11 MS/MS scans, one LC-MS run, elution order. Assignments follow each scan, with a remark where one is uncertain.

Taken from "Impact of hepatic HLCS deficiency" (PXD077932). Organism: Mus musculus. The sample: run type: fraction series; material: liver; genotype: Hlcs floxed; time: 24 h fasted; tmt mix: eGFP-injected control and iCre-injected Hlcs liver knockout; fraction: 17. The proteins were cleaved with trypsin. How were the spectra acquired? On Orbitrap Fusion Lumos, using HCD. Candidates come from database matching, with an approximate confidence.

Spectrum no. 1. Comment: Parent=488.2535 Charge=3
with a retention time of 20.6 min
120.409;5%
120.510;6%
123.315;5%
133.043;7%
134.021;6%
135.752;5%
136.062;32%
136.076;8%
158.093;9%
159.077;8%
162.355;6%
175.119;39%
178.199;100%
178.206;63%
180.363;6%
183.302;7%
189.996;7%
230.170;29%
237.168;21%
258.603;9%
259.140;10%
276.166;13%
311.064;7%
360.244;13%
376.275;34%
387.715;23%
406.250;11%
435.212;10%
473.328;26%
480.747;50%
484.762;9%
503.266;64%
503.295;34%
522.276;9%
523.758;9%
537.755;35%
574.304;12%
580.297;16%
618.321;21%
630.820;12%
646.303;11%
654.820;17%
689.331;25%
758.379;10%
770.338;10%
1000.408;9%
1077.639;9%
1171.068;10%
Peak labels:
175.119	y1
276.166	y2
503.295	y4
618.321	y5
387.715	y6(2+)
480.747	y8(2+)
503.266	b3
574.304	b4
689.331	b5
537.755	b8(2+)
158.093	y1-NH3
259.140	y2-NH3
360.244	a2
230.170	tag ion
Candidate: (tmt)-GTN(deam)ADRDNLTR (prob. 99%)
Intensity explained: 42%; Source protein: Caspase-6 (Casp6, O08738); Measured neutral mass: 1461.739 Da

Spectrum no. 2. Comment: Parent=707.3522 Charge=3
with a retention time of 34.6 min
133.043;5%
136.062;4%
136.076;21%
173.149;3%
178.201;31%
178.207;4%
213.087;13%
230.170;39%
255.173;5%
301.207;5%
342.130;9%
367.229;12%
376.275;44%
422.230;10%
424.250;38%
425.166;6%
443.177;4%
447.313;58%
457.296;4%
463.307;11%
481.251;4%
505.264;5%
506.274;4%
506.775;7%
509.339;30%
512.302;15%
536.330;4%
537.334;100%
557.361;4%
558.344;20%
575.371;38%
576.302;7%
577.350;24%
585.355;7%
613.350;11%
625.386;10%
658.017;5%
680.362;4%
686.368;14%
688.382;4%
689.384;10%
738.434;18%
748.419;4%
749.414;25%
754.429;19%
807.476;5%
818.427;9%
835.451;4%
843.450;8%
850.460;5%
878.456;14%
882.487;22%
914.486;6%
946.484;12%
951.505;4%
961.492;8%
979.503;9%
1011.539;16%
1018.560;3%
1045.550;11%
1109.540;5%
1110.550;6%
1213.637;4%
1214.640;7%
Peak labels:
878.456	y8
979.503	y9
367.229	b1
424.250	b2
961.492	y9-H2O
481.251	y9-H2O(2+)
136.076	imm. Y
230.170	tag ion
Candidate: (tmt)-HGHSGYGQSTQTGSRSSR picked at isotope +1 (prob. 35%) / something unlisted (prob. 65%)
Measured neutral mass: 2119.035 Da (M+1 peak)

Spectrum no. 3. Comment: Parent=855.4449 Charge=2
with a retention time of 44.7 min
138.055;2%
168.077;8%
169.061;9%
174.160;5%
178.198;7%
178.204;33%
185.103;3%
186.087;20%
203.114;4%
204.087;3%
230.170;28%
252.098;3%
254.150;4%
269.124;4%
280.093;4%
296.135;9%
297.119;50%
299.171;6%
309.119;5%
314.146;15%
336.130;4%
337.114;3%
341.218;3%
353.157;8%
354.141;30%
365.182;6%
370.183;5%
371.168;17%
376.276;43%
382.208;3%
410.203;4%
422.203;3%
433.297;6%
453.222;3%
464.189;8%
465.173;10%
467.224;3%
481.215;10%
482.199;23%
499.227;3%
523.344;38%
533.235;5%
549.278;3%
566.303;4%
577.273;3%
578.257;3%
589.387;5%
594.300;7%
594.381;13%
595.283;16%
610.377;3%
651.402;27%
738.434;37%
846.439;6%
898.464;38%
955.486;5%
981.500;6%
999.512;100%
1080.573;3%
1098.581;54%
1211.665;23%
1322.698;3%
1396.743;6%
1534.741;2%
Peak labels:
376.276	y1
523.344	y2
594.381	y3
651.402	y4
738.434	y5
898.464	y6
999.512	y7
1098.581	y8
1211.665	y9
1396.743	y11
186.087	b2
314.146	b3
371.168	b4
499.227	b5
981.500	y7-H2O
1080.573	y8-H2O
1322.698	y10-NH3
168.077	b2-H2O
169.061	b2-NH3
296.135	b3-H2O
297.119	b3-NH3
353.157	b4-H2O
354.141	b4-NH3
481.215	b5-H2O
482.199	b5-NH3
594.300	b6-H2O
595.283	b6-NH3
846.439	precursor-H2O(2+)
299.171	internal-GQL
341.218	internal-QLV
230.170	tag ion
Candidate: QGQGQLVTC(cam)SGAFK(tmt) (prob. 99%)
Intensity explained: 80%; Source protein: DNA damage-binding protein 1 (Ddb1, Q3U1J4); Measured neutral mass: 1708.875 Da

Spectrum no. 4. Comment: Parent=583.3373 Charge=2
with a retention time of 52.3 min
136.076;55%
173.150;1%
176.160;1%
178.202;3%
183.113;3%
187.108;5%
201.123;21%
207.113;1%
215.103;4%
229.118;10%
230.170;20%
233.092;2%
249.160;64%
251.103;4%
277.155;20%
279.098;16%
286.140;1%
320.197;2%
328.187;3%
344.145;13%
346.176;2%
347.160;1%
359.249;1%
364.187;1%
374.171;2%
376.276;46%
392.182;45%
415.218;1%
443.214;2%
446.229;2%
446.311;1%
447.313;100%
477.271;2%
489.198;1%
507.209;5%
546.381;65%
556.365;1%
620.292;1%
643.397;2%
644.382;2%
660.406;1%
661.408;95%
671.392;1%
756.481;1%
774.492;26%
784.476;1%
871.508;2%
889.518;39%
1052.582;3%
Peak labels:
376.276	y1
447.313	y2
546.381	y3
661.408	y4
774.492	y5
889.518	y6
1052.582	y7
277.155	b2
392.182	b3
620.292	b5
359.249	y1-NH3
643.397	y4-H2O
644.382	y4-NH3
756.481	y5-H2O
871.508	y6-H2O
374.171	b3-H2O
249.160	a2
364.187	a3
187.108	internal-DV-CO
201.123	internal-DI-CO
215.103	internal-DV
229.118	internal-DI
251.103	internal-YD-CO
279.098	internal-YD
286.140	internal-DVA
328.187	internal-IDV
344.145	internal-DID
443.214	internal-DIDV
507.209	internal-YDID
136.076	imm. Y
230.170	tag ion
Candidate: LYDIDVAK(tmt) (prob. 99%)
Intensity explained: 96%; Source protein: Large ribosomal subunit protein uL23 (Rpl23a, P62751); Measured neutral mass: 1164.660 Da

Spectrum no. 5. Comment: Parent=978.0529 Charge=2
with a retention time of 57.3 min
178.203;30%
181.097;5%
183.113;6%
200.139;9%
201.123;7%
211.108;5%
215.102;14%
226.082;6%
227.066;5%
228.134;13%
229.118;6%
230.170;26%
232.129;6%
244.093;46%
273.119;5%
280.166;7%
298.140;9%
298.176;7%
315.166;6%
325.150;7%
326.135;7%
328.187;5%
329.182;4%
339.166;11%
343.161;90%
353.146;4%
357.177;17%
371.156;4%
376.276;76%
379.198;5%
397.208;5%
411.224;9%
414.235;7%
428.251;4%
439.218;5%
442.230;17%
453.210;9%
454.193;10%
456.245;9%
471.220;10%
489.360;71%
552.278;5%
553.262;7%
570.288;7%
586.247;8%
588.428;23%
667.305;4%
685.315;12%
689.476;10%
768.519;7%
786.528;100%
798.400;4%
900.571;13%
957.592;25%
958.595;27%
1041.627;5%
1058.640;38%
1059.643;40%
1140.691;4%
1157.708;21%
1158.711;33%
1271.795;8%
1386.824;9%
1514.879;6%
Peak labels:
376.276	y1
489.360	y2
588.428	y3
689.476	y4
786.528	y5
900.571	y6
957.592	y7
1058.640	y8
1157.708	y9
215.102	b2
343.161	b3
442.230	b4
570.288	b5
685.315	b6
798.400	b7
768.519	y5-H2O
1140.691	y9-NH3
325.150	b3-H2O
326.135	b3-NH3
552.278	b5-H2O
553.262	b5-NH3
667.305	b6-H2O
315.166	a3
414.235	a4
183.113	internal-VT-H2O
200.139	internal-QV-CO
201.123	internal-VT
228.134	internal-QV
229.118	internal-DI
244.093	internal-DQ
273.119	internal-TGN
280.166	internal-PTV-H2O
298.176	internal-PTV
328.187	internal-DIV
357.177	internal-QDI
456.245	internal-VQDI
471.220	internal-DQVQ
230.170	tag ion
958.595	y7+i
1059.643	y8+i
Candidate: VDQVQDIVTGNPTVIK(tmt) (prob. 99%)
Intensity explained: 80%; Source protein: Ras GTPase-activating-like protein IQGAP2 (Iqgap2, Q3UQ44); Measured neutral mass: 1954.091 Da

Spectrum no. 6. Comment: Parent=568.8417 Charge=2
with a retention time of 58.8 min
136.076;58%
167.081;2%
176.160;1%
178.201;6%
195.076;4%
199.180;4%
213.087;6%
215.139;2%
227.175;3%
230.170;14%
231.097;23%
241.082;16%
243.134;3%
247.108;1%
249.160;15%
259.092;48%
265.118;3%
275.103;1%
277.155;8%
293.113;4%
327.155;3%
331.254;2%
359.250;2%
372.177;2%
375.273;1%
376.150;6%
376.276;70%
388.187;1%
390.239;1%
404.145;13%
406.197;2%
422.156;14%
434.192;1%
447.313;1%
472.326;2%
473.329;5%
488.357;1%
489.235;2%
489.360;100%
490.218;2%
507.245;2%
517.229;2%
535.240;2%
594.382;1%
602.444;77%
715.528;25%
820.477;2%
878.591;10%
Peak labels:
376.276	y1
489.360	y2
602.444	y3
715.528	y4
878.591	y5
259.092	b2
422.156	b3
535.240	b4
359.250	y1-NH3
241.082	b2-H2O
404.145	b3-H2O
517.229	b4-H2O
231.097	a2
507.245	a4
199.180	internal-LL-CO
227.175	internal-LL
249.160	internal-YL-CO
265.118	internal-EY-CO
275.103	internal-EY-H2O
277.155	internal-YL
293.113	internal-EY
388.187	internal-EYL-H2O
390.239	internal-YLL
406.197	internal-EYL
136.076	imm. Y
230.170	tag ion
Candidate: EEYLLLK(tmt) (prob. 98%)
Intensity explained: 90%; Source protein: Ras GTPase-activating-like protein IQGAP2 (Iqgap2, Q3UQ44); Measured neutral mass: 1135.669 Da

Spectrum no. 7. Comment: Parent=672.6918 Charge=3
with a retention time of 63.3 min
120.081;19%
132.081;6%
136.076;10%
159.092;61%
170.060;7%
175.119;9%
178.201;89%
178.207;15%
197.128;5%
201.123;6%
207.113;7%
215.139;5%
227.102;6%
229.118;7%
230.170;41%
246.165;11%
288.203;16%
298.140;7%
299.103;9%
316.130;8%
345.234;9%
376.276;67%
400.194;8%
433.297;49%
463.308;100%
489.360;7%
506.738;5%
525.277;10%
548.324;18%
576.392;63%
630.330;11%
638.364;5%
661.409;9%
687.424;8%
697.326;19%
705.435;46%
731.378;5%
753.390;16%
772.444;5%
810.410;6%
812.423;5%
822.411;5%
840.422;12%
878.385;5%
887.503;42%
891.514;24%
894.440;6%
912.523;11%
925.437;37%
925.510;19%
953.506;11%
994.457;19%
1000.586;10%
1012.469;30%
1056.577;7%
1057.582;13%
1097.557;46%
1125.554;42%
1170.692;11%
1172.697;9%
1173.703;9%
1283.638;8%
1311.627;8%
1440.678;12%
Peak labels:
376.276	y1
463.308	y2
576.392	y3
705.435	y4
891.514	y5
400.194	b4
697.326	b7
810.410	b8
925.437	b9
1012.469	b10
506.738	b10(2+)
1125.554	b11
1311.627	b12
1440.678	b13
687.424	y4-H2O
994.457	b10-H2O
1097.557	a11
1283.638	a12
201.123	internal-SL
229.118	internal-ID
298.140	internal-PAE
316.130	internal-WE
159.092	imm. W
230.170	tag ion
Candidate: GDARPAEIDSLWEISK(tmt) (prob. 99%)
Intensity explained: 56%; Source protein: NADH dehydrogenase [ubiquinone] flavoprotein 1, mitochondrial (Ndufv1, Q91YT0); Measured neutral mass: 2015.054 Da

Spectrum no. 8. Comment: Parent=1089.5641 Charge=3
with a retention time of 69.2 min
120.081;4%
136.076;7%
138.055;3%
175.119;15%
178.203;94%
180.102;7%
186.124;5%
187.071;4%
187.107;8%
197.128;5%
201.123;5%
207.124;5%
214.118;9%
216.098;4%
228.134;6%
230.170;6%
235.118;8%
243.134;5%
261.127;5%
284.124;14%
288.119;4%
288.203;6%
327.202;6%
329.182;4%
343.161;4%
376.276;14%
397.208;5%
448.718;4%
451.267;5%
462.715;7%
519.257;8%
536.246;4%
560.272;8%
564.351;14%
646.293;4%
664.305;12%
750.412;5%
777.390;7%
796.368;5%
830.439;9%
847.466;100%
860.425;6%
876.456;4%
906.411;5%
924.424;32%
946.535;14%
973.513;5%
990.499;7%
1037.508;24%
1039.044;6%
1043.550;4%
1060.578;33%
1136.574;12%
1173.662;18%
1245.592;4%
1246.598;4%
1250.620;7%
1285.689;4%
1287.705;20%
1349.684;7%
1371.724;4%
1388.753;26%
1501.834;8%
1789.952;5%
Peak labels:
175.119	y1
288.203	y2
451.267	y3
564.351	y4
750.412	y6
847.466	y7
946.535	y8
1060.578	y9
1173.662	y10
1287.705	y11
1388.753	y12
1501.834	y13
261.127	b2
796.368	b7
924.424	b8
462.715	b8(2+)
1037.508	b9
519.257	b9(2+)
1136.574	b10
1250.620	b11
1349.684	b12
990.499	b18(2+)
830.439	y7-NH3
1043.550	y9-NH3
1371.724	y12-NH3
197.128	b2-CH4SO
860.425	b8-CH4SO
906.411	b8-H2O
973.513	b9-CH4SO
1285.689	b12-CH4SO
186.124	internal-VN-CO
187.071	internal-GE
207.124	internal-PH-CO
214.118	internal-VN
216.098	internal-TN
228.134	internal-NL
235.118	internal-PH
243.134	internal-EL
284.124	internal-PGE
288.119	internal-ETG
327.202	internal-IVN
329.182	internal-LTN
343.161	internal-NVE
397.208	internal-PGEL
536.246	internal-PHTEA
560.272	internal-PGELY
664.305	internal-PHTEAQ
136.076	imm. Y
Candidate: IM(ox)PHTEAQIVNVETGELTNLNVPGELYIR (prob. 98%)
Intensity explained: 75%; Source protein: Medium-chain acyl-CoA ligase ACSF2, mitochondrial (Acsf2, Q8VCW8); Measured neutral mass: 3265.670 Da

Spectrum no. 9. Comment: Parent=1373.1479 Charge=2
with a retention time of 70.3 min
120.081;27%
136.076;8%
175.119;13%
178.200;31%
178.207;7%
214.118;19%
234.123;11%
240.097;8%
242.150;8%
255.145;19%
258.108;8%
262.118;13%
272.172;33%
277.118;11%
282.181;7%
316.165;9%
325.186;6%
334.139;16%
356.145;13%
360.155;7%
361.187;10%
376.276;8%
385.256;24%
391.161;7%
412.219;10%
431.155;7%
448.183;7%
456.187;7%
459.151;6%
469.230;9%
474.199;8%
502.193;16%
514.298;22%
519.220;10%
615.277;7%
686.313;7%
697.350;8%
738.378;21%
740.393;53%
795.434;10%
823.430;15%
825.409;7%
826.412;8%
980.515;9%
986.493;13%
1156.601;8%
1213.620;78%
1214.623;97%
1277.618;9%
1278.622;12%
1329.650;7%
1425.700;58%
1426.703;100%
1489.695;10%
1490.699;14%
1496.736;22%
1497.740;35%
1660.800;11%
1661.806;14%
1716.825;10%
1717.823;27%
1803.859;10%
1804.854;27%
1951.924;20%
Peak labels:
175.119	y1
272.172	y2
385.256	y3
514.298	y4
740.393	y6
1277.618	y11
1489.695	y13
214.118	b2
361.187	b3
255.145	y2-NH3
823.430	y7-CH4SO
986.493	y8-CH4SO
1156.601	y10-CH4SO
1213.620	y11-CH4SO
1425.700	y13-CH4SO
1496.736	y14-CH4SO
1716.825	y16-CH4SO
1803.859	y17-CH4SO
240.097	internal-EGA-H2O
242.150	internal-GAL
258.108	internal-EGA
334.139	internal-FEG
356.145	internal-PEE
391.161	internal-NFE
448.183	internal-NFEG
469.230	internal-PEEL
120.081	imm. F
136.076	imm. Y
1214.623	y11-CH4SO+i
1278.622	y11+i
1426.703	y13-CH4SO+i
1490.699	y13+i
1497.740	y14-CH4SO+i
Candidate: VNFEGALFSGYAPDGGLYM(ox)PEELPR (prob. 90%)
Intensity explained: 69%; Source protein: Threonine synthase-like 2 (Thnsl2, Q80W22); Measured neutral mass: 2744.281 Da

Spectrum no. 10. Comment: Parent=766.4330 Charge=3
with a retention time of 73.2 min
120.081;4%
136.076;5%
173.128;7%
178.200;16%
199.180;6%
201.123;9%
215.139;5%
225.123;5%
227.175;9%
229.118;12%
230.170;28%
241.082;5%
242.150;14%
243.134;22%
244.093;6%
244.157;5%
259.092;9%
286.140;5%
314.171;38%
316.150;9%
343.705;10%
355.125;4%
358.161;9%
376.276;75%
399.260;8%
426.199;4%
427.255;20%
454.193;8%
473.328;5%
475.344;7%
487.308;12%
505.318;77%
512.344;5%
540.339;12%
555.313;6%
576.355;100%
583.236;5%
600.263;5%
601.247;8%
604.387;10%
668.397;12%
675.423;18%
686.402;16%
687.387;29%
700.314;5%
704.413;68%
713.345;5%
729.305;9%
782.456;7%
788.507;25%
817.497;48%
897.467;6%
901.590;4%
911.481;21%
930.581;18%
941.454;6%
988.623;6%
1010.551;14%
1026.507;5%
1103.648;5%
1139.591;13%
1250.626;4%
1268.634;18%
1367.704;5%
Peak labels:
376.276	y1
505.318	y2
576.355	y3
704.413	y4
817.497	y5
930.581	y6
243.134	b2
314.171	b3
427.255	b4
540.339	b5
668.397	b6
911.481	b9
1010.551	b10
1139.591	b11
1268.634	b12
1367.704	b13
487.308	y2-H2O
244.157	y2-H2O(2+)
686.402	y4-H2O
687.387	y4-NH3
343.705	y4-H2O(2+)
225.123	b2-H2O
1250.626	b12-H2O
215.139	a2
399.260	a4
512.344	a5
199.180	internal-LL-CO
201.123	internal-EV-CO
227.175	internal-LL
229.118	internal-EV
241.082	internal-EE-H2O
242.150	internal-LQ
244.093	internal-GGE
259.092	internal-EE
286.140	internal-GEV
358.161	internal-EVE
230.170	tag ion
Candidate: LEALLQGGEVEEVILQAEK(tmt) (prob. 99%)
Intensity explained: 79%; Source protein: NADH dehydrogenase [ubiquinone] 1 alpha subcomplex subunit 5 (Ndufa5, Q9CPP6); Measured neutral mass: 2296.277 Da

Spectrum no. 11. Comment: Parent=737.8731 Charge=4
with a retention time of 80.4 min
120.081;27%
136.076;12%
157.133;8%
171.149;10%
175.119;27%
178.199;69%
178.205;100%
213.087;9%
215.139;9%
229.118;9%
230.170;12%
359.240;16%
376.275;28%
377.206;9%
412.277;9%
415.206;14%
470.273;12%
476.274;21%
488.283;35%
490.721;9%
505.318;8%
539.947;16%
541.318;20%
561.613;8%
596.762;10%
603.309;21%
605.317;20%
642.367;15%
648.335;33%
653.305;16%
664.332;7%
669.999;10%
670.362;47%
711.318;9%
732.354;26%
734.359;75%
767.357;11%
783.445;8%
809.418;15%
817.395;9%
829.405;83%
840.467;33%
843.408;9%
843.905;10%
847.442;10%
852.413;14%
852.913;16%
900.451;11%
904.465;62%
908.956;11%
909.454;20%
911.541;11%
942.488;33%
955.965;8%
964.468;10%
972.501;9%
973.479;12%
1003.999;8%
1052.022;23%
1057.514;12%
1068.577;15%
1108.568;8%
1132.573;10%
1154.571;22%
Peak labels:
175.119	y1
359.240	y3
488.283	y4
603.309	y5
732.354	y6
829.405	y7
415.206	y7(2+)
942.488	y8
1057.514	y9
1154.571	y10
767.357	y13(2+)
852.413	y15(2+)
908.956	y16(2+)
973.479	y17(2+)
377.206	b1
476.274	b2
605.317	b3
734.359	b4
847.442	b5
904.465	b6
1132.573	b8
470.273	y4-H2O
843.408	y15-H2O(2+)
843.905	y15-NH3(2+)
964.468	y17-H2O(2+)
412.277	b2-CH4SO
541.318	b3-CH4SO
670.362	b4-CH4SO
783.445	b5-CH4SO
840.467	b6-CH4SO
1068.577	b8-CH4SO
213.087	internal-PD
229.118	internal-VE
230.170	tag ion
852.913	y15(2+)+i
909.454	y16(2+)+i
Candidate: (tmt)-M(ox)VEEIGVELAVLDLPDLPEDELAR, carrying a calcium ion in place of two protons (+37.947 Da) at an undetermined site (prob. 90%)
Source protein: Hypoxia up-regulated protein 1 (Hyou1, Q9JKR6); Measured neutral mass: 2947.463 Da